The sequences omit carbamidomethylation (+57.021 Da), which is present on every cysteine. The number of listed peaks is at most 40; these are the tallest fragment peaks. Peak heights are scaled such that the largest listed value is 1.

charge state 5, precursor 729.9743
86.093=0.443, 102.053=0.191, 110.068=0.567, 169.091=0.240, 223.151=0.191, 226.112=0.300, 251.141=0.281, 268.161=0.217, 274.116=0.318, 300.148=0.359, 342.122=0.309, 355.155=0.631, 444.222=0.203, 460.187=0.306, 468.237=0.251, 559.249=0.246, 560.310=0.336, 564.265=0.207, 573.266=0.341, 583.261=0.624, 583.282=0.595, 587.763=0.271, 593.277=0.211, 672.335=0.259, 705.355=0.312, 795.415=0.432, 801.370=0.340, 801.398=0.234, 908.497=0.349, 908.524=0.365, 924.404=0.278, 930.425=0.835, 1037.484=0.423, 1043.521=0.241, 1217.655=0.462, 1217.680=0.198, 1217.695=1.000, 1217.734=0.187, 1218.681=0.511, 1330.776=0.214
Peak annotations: y4 (560.310), y10 (1217.680), y11 +L (1330.776), b2 +IC (274.116), b4 +VA (444.222), b5 +E (573.266), b6 +V (672.335), b7 +E (801.370), b8 +E (930.425), b9 +I (1043.521), a1 (86.093), int VPA (268.161), int VAE (300.148), int PDE (342.122), int PAGE (355.155), int CVAE (460.187), int PAGEL (468.237), int PAGELD (583.261), int PDEIHL (705.355), immonium E (102.053), immonium H (110.068)
Candidate peptides:
1. ICVAEVEEIVPAGELDPDEIHLPGIYVQHIYK: highly likely
PTMs: only the fixed ones | Mass error: -2.3 ppm | Intensity explained: 53% | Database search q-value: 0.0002 | Precursor neutral mass: 3644.835 Da

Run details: Conditions of this sample: organism: Helicobacter pylori. The peptides result from digestion with trypsin.